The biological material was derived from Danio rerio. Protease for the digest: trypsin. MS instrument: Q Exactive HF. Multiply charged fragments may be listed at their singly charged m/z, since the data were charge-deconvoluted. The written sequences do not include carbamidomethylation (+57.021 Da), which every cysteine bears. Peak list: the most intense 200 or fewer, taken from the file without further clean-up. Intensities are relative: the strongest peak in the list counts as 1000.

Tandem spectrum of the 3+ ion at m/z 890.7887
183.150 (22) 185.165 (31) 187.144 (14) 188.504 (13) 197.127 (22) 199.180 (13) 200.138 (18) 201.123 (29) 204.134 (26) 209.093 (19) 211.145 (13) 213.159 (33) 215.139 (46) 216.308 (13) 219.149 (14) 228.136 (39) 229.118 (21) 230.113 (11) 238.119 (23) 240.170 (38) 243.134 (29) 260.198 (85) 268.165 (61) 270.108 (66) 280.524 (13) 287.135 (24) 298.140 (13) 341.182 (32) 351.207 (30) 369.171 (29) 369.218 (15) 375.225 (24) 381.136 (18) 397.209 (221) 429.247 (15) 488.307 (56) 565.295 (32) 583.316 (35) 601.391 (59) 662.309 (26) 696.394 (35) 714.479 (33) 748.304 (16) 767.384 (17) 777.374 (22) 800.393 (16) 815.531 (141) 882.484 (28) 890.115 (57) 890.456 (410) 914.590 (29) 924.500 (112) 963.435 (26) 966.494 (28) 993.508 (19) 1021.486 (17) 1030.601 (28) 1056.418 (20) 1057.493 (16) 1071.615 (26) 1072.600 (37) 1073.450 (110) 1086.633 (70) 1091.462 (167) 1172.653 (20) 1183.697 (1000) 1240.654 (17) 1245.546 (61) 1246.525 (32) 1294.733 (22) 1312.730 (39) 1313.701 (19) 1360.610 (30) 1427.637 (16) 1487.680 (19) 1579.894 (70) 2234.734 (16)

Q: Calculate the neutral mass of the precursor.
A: 2669.344 Da, calculated as (m/z − 1.00728) × 3.

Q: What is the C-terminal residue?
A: Lysine, symbol K.

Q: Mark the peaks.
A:
260.198	y2 +LK
375.225	y3 +D
488.307	y4 +L
601.391	y5 +I
714.479	y6 +I
815.531	y7 +T
914.590	y8 +V
1086.633	y10 +GD
1183.697	y11 +P
1312.730	y12 +E
1579.894	y15 +PGL
215.139	b2 +IT
662.309	b6
1091.462	b10
1245.546	b12 +PG
1487.680	b14 +LE
1294.733	y12-18
197.127	b2-18
1073.450	b10-18
187.144	a2
201.123	internal VT
229.118	internal LD
243.134	internal LE
268.165	internal PGL
270.108	internal PGD
397.209	internal EPGL

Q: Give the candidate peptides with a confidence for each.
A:
  ITFNGEGDQEPGLEPGDVTIILDLK, probability 99%